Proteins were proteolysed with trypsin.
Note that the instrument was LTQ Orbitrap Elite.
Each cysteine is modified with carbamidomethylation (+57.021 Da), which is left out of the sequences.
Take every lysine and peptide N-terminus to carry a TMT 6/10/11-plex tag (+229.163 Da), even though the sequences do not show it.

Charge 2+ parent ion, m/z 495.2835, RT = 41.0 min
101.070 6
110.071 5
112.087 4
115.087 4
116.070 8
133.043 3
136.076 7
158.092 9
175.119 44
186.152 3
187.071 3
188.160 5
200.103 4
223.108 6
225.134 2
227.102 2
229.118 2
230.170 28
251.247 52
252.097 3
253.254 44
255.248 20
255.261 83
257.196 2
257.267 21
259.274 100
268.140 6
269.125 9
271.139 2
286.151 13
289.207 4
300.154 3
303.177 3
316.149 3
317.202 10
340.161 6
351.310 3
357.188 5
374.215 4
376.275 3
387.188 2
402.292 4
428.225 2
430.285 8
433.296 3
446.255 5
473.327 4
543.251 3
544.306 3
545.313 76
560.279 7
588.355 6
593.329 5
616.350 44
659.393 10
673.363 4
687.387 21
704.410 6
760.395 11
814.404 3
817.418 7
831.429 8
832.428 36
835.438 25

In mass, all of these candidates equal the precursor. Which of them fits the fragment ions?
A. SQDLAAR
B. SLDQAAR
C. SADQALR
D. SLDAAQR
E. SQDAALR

SLDAAQR, labeled D. b and y ions matched to peaks: 6 for A, 6 for B, 3 for C, 10 for D and 6 for E.

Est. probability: 0.99
Labelled peaks: imm Q = 101.070, imm R-NH3 = 112.087, y1-NH3 = 158.092, y1 = 175.119, whole tag = 230.170, internal-AAQ = 271.139, y2-NH3 = 286.151, a1 = 289.207, internal-LDA = 300.154, y2 = 303.177, b1 = 317.202, y3-NH3 = 357.188, y3 = 374.215, a2 = 402.292, y4-NH3 = 428.225, b2 = 430.285, y5-NH3 = 543.251, b3 = 545.313, y5 = 560.279, a4 = 588.355, b4 = 616.350, a5 = 659.393, y6 = 673.363, b5 = 687.387